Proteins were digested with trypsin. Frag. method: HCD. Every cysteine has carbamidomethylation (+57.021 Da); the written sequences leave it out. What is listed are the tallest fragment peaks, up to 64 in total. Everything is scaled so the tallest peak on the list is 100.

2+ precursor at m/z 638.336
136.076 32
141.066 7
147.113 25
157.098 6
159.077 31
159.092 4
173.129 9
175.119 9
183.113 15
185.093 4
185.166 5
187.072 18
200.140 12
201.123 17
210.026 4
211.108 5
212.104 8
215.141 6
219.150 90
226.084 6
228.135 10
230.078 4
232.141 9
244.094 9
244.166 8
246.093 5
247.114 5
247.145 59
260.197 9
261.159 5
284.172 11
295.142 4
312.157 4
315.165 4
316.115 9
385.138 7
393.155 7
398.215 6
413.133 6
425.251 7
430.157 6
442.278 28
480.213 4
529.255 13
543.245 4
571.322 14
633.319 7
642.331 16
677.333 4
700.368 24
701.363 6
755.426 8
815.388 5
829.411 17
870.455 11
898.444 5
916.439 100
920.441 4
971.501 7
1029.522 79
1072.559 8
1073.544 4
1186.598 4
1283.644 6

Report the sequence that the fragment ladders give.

Neutral mass 1274.657 Da (precursor m/z 638.336, 2+).

With water plus a proton (19.018) as the starting point, the y ladder from the C-terminus reads:
y1 175.119: +156.101 = R
y2 232.141: +57.022 = G
y4 442.278: +210.137 = perhaps L/I + P (order unknown)
y5 571.322: +129.044 = E
y6 700.368: +129.046 = E
y7 829.411: +129.043 = E
y8 916.439: +87.028 = S
y9 1029.522: +113.083 = L/I
Interval from the last y ion to the full peptide (MH+): 246.14 = perhaps F + V (order unknown)

Combined: <gap 246.14>LSEEE<gap 210.137>GR. These steps give only the mass of each gap. L stands for leucine or isoleucine, which have the same mass.

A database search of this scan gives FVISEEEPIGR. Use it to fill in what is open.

The gap of 246.14 is FV, calculated 246.137.
The gap of 210.137 is PI, calculated 210.137.
Calculated mass 1274.651 Da; observed 1274.657 Da.

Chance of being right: 99%
Peak identities: 175.119 (y1), 232.141 (y2), 442.278 (y4), 571.322 (y5), 700.368 (y6), 829.411 (y7), 916.439 (y8), 1029.522 (y9), 247.145 (b2), 425.251 (y4-NH3), 219.150 (a2), 173.129 (int(IS-CO)), 183.113 (int(IS-H2O)), 201.123 (int(IS))